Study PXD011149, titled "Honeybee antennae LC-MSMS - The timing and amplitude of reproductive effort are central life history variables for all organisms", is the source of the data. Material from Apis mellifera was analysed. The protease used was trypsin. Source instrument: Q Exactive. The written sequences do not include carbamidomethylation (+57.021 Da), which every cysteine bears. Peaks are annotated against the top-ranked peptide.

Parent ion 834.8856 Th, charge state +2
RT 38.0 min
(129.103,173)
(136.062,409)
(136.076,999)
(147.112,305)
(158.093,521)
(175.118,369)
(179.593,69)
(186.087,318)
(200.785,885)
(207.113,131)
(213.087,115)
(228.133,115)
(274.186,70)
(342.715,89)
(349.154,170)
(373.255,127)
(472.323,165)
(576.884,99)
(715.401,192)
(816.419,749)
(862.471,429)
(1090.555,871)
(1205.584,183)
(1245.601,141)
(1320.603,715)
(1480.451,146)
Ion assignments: {"y1 +R": 175.12, "y2 +V": 274.19, "y3 +V": 373.26, "y4 +V": 472.32, "y6 +NE": 715.40, "y7 +F": 862.47, "y10 +GGN": 1090.56, "y11 +D": 1205.58, "y12 +D": 1320.60, "b2 +NA": 186.09, "b3 +Y": 349.15, "a2": 158.09, "Imm-Y": 136.08}
Best candidate: NAYDDGGNFNEVVVR [near certain]
Mods: none
Molecular formula: C71H105N21O26
Monoisotopic mass: 1667.7540 Da
Precursor mass error: +1.6 ppm
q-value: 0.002
Protein's organism: Apis mellifera
Peptide ends: one end was not made by the enzyme
Order not fixed by the main ion series: N1-A2, G6-N8, N10-E11